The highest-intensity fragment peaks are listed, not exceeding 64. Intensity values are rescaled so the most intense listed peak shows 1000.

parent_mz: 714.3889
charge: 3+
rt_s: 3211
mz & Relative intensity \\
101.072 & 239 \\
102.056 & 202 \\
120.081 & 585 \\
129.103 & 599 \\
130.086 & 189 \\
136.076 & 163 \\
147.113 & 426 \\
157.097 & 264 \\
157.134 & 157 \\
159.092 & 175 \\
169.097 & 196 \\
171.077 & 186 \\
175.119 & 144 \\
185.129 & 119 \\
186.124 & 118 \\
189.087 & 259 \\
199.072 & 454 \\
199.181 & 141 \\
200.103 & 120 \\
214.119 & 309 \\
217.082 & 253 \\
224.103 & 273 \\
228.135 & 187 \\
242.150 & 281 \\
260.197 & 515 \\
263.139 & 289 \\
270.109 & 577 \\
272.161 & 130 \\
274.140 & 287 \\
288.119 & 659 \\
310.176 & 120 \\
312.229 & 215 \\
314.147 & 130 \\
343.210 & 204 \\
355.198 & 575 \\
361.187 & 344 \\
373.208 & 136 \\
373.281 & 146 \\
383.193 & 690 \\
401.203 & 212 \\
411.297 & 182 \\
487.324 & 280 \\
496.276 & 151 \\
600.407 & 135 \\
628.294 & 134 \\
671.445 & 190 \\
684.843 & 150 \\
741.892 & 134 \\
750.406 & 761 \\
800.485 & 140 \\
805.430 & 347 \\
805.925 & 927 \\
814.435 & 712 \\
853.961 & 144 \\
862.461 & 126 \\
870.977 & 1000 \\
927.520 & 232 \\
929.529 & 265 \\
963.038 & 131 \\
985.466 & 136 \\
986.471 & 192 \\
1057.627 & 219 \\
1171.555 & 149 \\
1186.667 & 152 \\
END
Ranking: {"ESALLQANQEKEEAINILK": 0.99}
Calculated mass: 2140.1376 Da; Precursor error: +3.4 ppm; Bonds covered: 15 of 18; Observed mass: 2140.145 Da; Residues the ladder does not order: E1-S2, A7-Q9
Peak identities: Imm-Q (101.072) | a(1) (102.056) | y(1)-H2O (129.103) | y(1)-NH3 (130.086) | y(1) (147.113) | int AL-CO (157.134) | int AL (185.129) | a(2) (189.087) | b(2)-H2O (199.072) | int QA (200.103) | b(2) (217.082) | int IN (228.135) | int LQ (242.150) | y(2) (260.197) | b(3)-H2O (270.109) | int SAL (272.161) | b(3) (288.119) | int QAN (314.147) | a(4) (373.208) | y(3) (373.281) | b(4)-H2O (383.193) | b(4) (401.203) | y(4) (487.324) | b(5)-H2O (496.276) | y(5) (600.407) | y(6) (671.445) | y(13)-NH3(2+) (741.892) | y(13)(2+) (750.406) | y(7) (800.485) | y(14)-H2O(2+) (805.430) | y(14)-NH3(2+) (805.925) | y(14)(2+) (814.435) | y(15)-NH3(2+) (862.461) | y(15)(2+) (870.977) | y(16)(2+) (927.520) | y(8) (929.529) | y(17)(2+) (963.038) | y(9) (1057.627) | y(10) (1186.667)

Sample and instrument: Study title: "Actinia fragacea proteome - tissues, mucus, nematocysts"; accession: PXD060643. The sample originates from Actinia fragacea. Protein cleavage by trypsin. Mass spectrometer Q Exactive HF, fragmentation HCD.